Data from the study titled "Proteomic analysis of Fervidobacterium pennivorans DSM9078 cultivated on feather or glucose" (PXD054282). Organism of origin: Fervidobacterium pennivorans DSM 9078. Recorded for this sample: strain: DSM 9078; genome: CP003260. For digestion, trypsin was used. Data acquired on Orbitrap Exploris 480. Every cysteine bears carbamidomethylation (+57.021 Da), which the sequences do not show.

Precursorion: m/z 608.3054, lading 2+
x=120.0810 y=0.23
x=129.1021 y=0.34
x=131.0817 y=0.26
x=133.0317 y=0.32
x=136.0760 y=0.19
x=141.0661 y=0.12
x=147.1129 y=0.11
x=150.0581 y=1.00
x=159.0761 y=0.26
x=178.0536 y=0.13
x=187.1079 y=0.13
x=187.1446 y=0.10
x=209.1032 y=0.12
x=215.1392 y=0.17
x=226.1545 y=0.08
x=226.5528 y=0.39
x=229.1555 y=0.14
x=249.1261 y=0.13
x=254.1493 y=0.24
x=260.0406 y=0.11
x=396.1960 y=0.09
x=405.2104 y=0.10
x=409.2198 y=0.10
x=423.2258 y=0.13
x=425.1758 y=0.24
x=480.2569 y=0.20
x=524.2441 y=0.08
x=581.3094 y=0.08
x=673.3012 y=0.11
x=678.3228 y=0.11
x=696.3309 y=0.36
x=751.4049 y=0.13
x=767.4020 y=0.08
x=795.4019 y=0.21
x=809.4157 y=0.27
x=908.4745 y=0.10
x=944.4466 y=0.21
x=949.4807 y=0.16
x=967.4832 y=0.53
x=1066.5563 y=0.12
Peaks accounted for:
| m/z | ion |
|---|---|
| 131.0817 | a2 |
| 141.0661 | b2-18 |
| 150.0581 | y1 |
| 159.0761 | b2 |
| 187.1446 | int TI-28 |
| 209.1032 | int HA |
| 215.1392 | int TI |
| 249.1261 | y2 |
| 254.1493 | b3-18 |
| 409.2198 | int GTIH |
| 425.1758 | int HATD |
| 673.3012 | y6 |
| 751.4049 | b8 |
| 944.4466 | y9 |
| 949.4807 | b10-18 |
| 967.4832 | b10 |
| 1066.5563 | b11 |
What it could be:
1) GTIGTIHATDVM - 0.50
2) GTLGTIHATDVM - 0.50
Measured neutral mass: 1214.596 Da